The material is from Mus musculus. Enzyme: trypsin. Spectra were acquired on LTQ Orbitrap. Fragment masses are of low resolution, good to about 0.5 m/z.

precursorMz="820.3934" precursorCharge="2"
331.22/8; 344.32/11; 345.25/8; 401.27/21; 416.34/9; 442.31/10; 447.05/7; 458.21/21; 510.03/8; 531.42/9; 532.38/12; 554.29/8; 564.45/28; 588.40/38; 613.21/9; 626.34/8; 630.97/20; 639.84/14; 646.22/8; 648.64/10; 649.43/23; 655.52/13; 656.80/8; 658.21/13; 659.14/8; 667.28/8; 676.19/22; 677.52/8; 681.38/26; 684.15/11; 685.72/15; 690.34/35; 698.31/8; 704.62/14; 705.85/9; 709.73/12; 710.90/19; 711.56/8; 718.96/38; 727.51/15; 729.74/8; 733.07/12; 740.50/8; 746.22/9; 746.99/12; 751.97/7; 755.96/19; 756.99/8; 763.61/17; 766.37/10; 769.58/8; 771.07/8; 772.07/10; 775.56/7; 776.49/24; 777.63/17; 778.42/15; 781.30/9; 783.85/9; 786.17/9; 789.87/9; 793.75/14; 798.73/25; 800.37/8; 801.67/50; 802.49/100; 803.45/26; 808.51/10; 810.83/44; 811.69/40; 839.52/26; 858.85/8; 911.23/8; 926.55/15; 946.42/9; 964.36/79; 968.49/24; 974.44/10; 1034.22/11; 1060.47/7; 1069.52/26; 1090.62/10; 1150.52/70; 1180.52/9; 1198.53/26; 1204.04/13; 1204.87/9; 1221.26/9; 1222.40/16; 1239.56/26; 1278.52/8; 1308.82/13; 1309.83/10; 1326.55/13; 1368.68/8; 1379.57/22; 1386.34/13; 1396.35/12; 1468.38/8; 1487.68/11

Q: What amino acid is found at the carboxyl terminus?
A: K = lysine.

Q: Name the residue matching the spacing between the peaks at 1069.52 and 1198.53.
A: The gap amounts to 129.01; the matching residue is glutamate (E) at residue mass 129.04.

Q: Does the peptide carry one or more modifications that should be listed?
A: Yes. Mods: a heavy SILAC label on K13.

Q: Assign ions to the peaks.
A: 401.27 (y3) | 442.31 (b4) | 554.29 (b5-17) | 564.45 (y4) | 718.96 (y11-18^2) | 839.52 (y6) | 968.49 (y7) | 1069.52 (y8) | 1198.53 (y9) | 1239.56 (b10) | 1326.55 (y10) | 1368.68 (b11-18) | 1487.68 (b12)

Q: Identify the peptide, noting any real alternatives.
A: ANQQETEQFYFTK[Label:13C(6)]
Assignment confidence: very high

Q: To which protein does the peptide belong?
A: SLIT-ROBO Rho GTPase-activating protein 2 (Srgap2, Q91Z67), residues 441 to 453.

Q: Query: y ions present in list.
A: y3, y4, y6, y7, y8, y9 and y10.

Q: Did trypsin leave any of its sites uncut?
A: No.